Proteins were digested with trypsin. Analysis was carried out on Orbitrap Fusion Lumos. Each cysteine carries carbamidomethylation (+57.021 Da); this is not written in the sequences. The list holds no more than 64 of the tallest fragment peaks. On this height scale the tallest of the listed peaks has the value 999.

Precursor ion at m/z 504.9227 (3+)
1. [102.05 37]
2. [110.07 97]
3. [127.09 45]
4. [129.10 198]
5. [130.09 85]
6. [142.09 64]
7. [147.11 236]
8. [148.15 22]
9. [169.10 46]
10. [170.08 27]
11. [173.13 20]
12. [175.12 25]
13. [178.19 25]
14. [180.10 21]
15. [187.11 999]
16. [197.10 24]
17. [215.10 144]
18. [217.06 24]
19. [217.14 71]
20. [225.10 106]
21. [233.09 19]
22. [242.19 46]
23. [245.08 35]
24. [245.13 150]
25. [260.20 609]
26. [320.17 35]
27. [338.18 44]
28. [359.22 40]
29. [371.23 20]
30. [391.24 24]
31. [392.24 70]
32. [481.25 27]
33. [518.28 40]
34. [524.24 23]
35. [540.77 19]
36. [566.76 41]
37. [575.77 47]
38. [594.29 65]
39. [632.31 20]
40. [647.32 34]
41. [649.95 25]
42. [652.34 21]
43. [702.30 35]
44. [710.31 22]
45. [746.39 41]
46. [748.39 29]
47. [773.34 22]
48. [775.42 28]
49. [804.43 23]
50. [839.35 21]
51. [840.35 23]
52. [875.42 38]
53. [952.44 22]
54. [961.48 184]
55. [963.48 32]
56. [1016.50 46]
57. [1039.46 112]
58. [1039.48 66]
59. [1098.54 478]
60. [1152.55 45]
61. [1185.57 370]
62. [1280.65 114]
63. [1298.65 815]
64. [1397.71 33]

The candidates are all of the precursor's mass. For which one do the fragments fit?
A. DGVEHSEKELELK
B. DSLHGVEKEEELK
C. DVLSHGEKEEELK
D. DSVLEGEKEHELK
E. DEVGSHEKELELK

Best fit: C

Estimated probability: 99%
Peak identities: 147.11 = y1, 260.20 = y2, 518.28 = y4, 647.32 = y5, 775.42 = y6, 961.48 = y8, 481.25 = y8 2+, 1098.54 = y9, 1185.57 = y10, 1298.65 = y11, 1397.71 = y12, 215.10 = b2, 129.10 = y1-H2O, 130.09 = y1-NH3, 242.19 = y2-H2O, 371.23 = y3-H2O, 540.77 = y9-H2O 2+, 1280.65 = y11-H2O, 187.11 = a2, 197.10 = SH-CO internal, 225.10 = SH internal, 320.17 = LSH-H2O internal, 338.18 = LSH internal, 102.05 = imm E, 110.07 = imm H